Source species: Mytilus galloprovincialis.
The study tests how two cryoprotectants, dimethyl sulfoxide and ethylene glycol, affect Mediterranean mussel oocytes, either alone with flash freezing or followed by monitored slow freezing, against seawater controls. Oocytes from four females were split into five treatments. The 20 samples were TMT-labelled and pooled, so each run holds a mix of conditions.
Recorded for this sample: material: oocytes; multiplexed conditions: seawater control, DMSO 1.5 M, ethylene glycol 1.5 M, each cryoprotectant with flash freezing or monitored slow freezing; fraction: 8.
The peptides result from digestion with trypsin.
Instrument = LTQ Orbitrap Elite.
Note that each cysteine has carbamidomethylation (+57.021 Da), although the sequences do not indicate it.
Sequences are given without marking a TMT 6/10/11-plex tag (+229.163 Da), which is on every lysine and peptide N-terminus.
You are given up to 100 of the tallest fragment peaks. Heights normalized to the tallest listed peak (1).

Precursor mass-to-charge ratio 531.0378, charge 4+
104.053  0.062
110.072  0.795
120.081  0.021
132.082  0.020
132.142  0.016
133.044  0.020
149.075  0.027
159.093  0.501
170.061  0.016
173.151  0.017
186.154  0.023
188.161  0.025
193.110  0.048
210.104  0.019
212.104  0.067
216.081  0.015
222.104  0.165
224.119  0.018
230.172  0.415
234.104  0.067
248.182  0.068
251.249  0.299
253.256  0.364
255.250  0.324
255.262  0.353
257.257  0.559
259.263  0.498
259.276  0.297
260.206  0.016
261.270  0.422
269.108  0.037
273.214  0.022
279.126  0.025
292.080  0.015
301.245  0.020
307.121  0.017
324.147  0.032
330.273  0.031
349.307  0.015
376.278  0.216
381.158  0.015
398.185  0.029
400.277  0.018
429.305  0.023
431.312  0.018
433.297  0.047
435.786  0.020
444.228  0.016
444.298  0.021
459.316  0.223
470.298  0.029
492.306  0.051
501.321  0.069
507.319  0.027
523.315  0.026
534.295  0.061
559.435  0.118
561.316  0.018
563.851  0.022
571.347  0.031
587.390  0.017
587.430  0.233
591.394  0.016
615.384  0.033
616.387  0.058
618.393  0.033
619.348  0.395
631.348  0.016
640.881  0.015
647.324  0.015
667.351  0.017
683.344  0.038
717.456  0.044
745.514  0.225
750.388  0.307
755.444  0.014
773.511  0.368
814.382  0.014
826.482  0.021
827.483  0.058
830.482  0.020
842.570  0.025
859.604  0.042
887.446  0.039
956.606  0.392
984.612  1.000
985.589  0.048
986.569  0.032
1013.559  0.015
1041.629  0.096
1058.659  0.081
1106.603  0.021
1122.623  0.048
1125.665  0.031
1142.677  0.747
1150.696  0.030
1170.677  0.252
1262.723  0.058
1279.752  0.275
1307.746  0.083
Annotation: 376.278 -> y1 | 507.319 -> y2 | 667.351 -> y3 | 814.382 -> y4 | 587.430 -> b1 | 773.511 -> b2 | 435.786 -> b3^2 | 984.612 -> b4 | 1307.746 -> b6 | 750.388 -> y4-64 | 887.446 -> y5-64 | 559.435 -> a1 | 745.514 -> a2 | 842.570 -> a3 | 956.606 -> a4 | 1279.752 -> a6 | 398.185 -> internal WPN | 104.053 -> imm. M | 110.072 -> imm. H | 133.044 -> imm. C(cam) | 159.093 -> imm. W | 230.172 -> whole tag
Putative peptide: KWPNWHM[Oxidation]CMK
Confidence in the match: 55%
Not ruled out: KWPNWHMCM[Oxidation]K (45%)
Same sequence; the site is what is uncertain.
Neutral mass: 2120.122 Da